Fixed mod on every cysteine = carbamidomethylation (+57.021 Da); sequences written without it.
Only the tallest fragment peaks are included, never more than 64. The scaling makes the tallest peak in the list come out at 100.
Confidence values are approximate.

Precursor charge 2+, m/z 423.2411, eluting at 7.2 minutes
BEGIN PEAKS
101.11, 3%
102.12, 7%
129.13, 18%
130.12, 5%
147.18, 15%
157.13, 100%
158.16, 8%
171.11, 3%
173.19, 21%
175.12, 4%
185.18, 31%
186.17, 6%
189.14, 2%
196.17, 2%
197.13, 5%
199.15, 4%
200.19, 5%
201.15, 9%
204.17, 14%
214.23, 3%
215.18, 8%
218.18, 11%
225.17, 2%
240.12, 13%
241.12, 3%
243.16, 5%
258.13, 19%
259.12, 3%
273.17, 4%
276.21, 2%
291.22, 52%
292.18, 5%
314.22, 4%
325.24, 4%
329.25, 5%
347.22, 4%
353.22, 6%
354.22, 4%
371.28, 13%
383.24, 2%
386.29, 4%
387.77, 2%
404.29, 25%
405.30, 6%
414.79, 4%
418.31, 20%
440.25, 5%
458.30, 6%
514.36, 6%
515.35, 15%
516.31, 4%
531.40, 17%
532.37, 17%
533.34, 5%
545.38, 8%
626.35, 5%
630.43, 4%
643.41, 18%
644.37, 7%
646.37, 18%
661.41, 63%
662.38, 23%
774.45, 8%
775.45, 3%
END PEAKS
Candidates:
- ALEQISGK [secure, 99%]
Mods: none
Elemental formula: C36H64N10O13
Monoisotopic mass: 844.4654 Da
Mass error: +2.6 ppm
Bond coverage: 7 of 7
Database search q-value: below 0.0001
Source protein: Large ribosomal subunit protein uL5 (rpl5, A9A5I2)
Position in protein: 36-43
Residues whose order the peaks leave open: none
Labelled peaks:
* 157.13 = a2
* 661.41 = y6
* 291.22 = y3
* 185.18 = b2
* 404.29 = y4
* 662.38 = y6 M+1
* 643.41 = y6-H2O
* 129.13 = y1-H2O
* 532.37 = y5
* 515.35 = y5-NH3
* 147.18 = y1
* 204.17 = y2
* 774.45 = y7
* 514.36 = y5-H2O
* 405.30 = y4 M+1
* 533.34 = y5 M+1
* 516.31 = y5-NH3 M+1
* 273.17 = y3-H2O
* 314.22 = b3
* 386.29 = y4-H2O
* 775.45 = y7 M+1
* 387.77 = y7(2+)

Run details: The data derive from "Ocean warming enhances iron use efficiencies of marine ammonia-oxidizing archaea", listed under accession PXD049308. Species: Nitrosopumilus maritimus SCM1. Experimental condition: strain: SCM1; material: whole cells; medium: trace metal clean medium with 1 mM ammonia. Cleaved with trypsin. The measurements were made on Orbitrap Fusion. MS2 resolution: low (0.5 m/z tolerance).